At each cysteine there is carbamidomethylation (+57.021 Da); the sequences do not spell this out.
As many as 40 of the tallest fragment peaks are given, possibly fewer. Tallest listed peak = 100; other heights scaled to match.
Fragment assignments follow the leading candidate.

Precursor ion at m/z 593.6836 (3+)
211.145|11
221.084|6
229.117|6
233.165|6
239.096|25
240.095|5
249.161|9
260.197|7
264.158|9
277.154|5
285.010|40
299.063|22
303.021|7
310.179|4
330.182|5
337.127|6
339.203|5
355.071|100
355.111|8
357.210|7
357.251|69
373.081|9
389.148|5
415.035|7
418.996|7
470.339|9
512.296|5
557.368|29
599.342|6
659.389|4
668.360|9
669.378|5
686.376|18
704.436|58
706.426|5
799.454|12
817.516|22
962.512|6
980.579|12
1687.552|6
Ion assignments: 211.145 -> int LP, 229.117 -> b2, 249.161 -> int IY-CO, 260.197 -> y2, 277.154 -> int IY, 339.203 -> b3-H2O, 357.210 -> b3, 357.251 -> y3, 470.339 -> y4, 557.368 -> y5, 599.342 -> b5, 668.360 -> b6-H2O, 686.376 -> b6, 704.436 -> y6, 799.454 -> b7, 817.516 -> y7, 962.512 -> b8, 980.579 -> y8
ID: IDKLESIYLFSLPIK (99%)
Modifications: none
Calculated monoisotopic mass: 1778.0230 Da
Cleavages seen: 11 of 14
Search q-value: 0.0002
Protein match: Small ribosomal subunit protein uS5 (RpS2e, A0A3G1T1G4)
Residues: 65-79
Observed mass: 1778.029 Da
Order not shown by the fragments: I1-D2, L4-E5, I14-K15

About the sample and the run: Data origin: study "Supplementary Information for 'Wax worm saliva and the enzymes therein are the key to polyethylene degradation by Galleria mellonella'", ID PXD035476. Organism(s): Galleria mellonella. Conditions of this sample: material: saliva; time: larva; medium: beeswax. The peptides result from digestion with trypsin. Instrument = Q Exactive HF.